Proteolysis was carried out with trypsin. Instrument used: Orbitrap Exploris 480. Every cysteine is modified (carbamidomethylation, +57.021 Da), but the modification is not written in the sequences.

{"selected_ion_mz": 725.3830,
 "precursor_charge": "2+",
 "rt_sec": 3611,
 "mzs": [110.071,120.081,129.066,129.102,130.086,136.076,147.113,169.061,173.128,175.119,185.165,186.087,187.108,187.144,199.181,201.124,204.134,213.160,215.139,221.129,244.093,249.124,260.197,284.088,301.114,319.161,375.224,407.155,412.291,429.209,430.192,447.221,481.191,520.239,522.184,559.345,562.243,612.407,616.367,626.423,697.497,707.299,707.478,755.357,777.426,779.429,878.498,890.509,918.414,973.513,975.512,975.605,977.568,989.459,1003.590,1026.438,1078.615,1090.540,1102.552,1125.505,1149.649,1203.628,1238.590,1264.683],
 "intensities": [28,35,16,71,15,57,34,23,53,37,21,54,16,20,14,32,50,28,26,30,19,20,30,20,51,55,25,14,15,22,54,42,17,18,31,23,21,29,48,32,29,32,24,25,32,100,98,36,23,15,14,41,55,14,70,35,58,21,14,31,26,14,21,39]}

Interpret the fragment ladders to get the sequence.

Converting the precursor at m/z 725.3830 (2+) to neutral mass gives 1448.751 Da.

y ladder (C-terminus first), start = water + proton (19.018):
y1 147.113: +128.095 = K
y2 260.197: +113.084 = L/I
y3 375.224: +115.027 = D
y5 559.345: +184.121 = a gap that may be A + L/I (this step gives no order)
y6 616.367: +57.022 = G
y7 779.429: +163.062 = Y
y8 878.498: +99.069 = V
y9 977.568: +99.070 = V
y10 1078.615: +101.047 = T
y11 1149.649: +71.034 = A
y12 1264.683: +115.034 = D
From the final y ion to the whole peptide (MH+): 185.08 = a gap that may be A + N, or G + Q (this step gives no order)

b series, read from the N-terminus, starting from a proton (1.007):
b2 186.087: +185.080 = a gap that may be A + N, or G + Q (this step gives no order)
b3 301.114: +115.027 = D

Putting the steps together: (185.080 Da)DATVVYG(184.121 Da)DLK. This is not a full sequence. Read L as L or I.

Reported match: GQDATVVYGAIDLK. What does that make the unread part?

185.080: GQ, 185.080 by calculation
184.121: AI, 184.121 by calculation
Its calculated mass is 1448.751 Da, and the precursor gives 1448.751.

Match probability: 99%
Assigned peaks: 147.113 = y1, 260.197 = y2, 375.224 = y3, 559.345 = y5, 616.367 = y6, 779.429 = y7, 878.498 = y8, 977.568 = y9, 1078.615 = y10, 1149.649 = y11, 1264.683 = y12, 186.087 = b2, 301.114 = b3, 129.102 = y1-H2O, 130.086 = y1-NH3, 169.061 = b2-NH3, 284.088 = b3-NH3, 136.076 = imm(Y)